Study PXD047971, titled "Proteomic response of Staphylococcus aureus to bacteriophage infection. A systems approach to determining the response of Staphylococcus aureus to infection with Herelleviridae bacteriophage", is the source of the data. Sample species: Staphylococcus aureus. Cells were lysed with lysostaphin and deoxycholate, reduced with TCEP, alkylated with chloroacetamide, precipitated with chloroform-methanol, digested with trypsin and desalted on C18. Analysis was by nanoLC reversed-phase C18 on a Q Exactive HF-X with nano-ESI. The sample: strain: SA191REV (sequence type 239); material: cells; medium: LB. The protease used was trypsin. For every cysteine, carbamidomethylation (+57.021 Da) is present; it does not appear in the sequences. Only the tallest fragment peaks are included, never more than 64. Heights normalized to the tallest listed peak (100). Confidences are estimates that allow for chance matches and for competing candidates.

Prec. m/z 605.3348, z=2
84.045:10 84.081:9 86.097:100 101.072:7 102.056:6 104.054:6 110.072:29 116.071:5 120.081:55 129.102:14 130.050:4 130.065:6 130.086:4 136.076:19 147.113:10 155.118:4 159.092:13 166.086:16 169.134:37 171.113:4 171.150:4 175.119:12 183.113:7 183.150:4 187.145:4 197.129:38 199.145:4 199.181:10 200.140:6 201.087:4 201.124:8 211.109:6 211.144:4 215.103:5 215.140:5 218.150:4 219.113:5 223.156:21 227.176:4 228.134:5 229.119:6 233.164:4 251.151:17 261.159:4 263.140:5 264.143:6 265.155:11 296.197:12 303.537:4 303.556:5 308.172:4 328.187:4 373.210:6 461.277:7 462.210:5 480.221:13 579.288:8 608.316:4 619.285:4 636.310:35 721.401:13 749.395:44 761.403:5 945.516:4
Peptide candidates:
- HINDVGIPVVF (confident, 99%)
Modified residues: none | Formula: C57H88N14O15 | Precursor mass error: -0.3 ppm | Share of listed intensity explained: 68% | Backbone bonds with an ion: 7 of 10 | Stretches of unproven order: H1-I2, N3-D4, P8-V9
Annotation: {"86.097": "imm. L/I", "120.081": "imm. F", "749.395": "b7", "197.129": "int PV", "169.134": "int PV-CO", "636.310": "b6", "110.072": "imm. H", "223.156": "a2", "251.151": "b2", "166.086": "y1", "480.221": "b4", "721.401": "a7", "296.197": "int PVV", "265.155": "y2", "579.288": "b5", "461.277": "y4", "200.140": "int IN-CO", "215.103": "int DV", "228.134": "int IN", "462.210": "b4-H2O", "199.145": "int VV", "211.144": "int IP", "945.516": "b9", "619.285": "b6-NH3", "183.150": "int IP-CO", "608.316": "a6", "171.150": "int VV-CO", "171.113": "int GI"}